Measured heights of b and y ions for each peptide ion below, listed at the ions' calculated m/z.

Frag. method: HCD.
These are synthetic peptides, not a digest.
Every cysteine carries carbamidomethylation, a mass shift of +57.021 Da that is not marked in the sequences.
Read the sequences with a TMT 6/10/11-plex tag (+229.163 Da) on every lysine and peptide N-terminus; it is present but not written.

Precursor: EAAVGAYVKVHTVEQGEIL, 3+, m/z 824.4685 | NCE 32
(245.186 20) "y(2)"
(359.213 8) "b(1)"
(501.287 8) "b(3)"
(559.309 8) "y(5)"
(600.355 12) "b(4)"
(657.377 8) "b(5)"
(674.405 76) "b(9)²⁺"
(723.940 92) "b(10)²⁺"
(728.414 36) "b(6)"
(792.469 100) "b(11)²⁺"
(842.993 36) "b(12)²⁺"
(891.477 16) "b(7)"
(892.527 28) "b(13)²⁺"
(957.048 40) "b(14)²⁺"
(990.546 8) "b(8)"
(1021.078 8) "b(15)²⁺"
(1021.578 12) "y(17)²⁺"
(1114.110 16) "b(17)²⁺"

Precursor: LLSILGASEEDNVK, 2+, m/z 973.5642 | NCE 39
(343.254 81) "b(1)"
(376.276 73) "y(1)"
(456.338 55) "b(2)"
(475.344 22) "y(2)"
(543.370 100) "b(3)"
(589.387 57) "y(3)"
(656.454 52) "b(4)"
(704.414 15) "y(4)"
(769.539 33) "b(5)"
(826.560 24) "b(6)"
(833.457 11) "y(5)"
(897.597 16) "b(7)"
(962.499 6) "y(6)"
(984.629 7) "b(8)"
(1049.531 16) "y(7)"
(1113.672 5) "b(9)"
(1120.568 8) "y(8)"
(1177.590 33) "y(9)"
(1242.714 4) "b(10)"
(1290.674 21) "y(10)"
(1357.741 11) "b(11)"
(1403.758 5) "y(11)"
(1471.784 5) "b(12)"
(1490.790 10) "y(12)"
(1570.853 3) "b(13)"
(1603.874 5) "y(13)"

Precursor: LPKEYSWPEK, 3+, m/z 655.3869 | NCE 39
(301.689 4) "y(3)²⁺"
(343.254 46) "b(1)"
(376.276 46) "y(1)"
(399.286 3) "b(3)²⁺"
(440.307 2) "b(2)"
(463.807 19) "b(4)²⁺"
(505.318 18) "y(2)"
(545.339 12) "b(5)²⁺"
(588.855 15) "b(6)²⁺"
(602.371 100) "y(3)"
(681.895 4) "b(7)²⁺"
(762.927 1) "y(8)²⁺"
(788.450 16) "y(4)"
(797.565 2) "b(3)"
(811.453 23) "y(9)²⁺"
(875.482 11) "y(5)"
(926.608 6) "b(4)"
(1038.546 7) "y(6)"
(1089.671 3) "b(5)"
(1167.588 5) "y(7)"
(1176.703 7) "b(6)"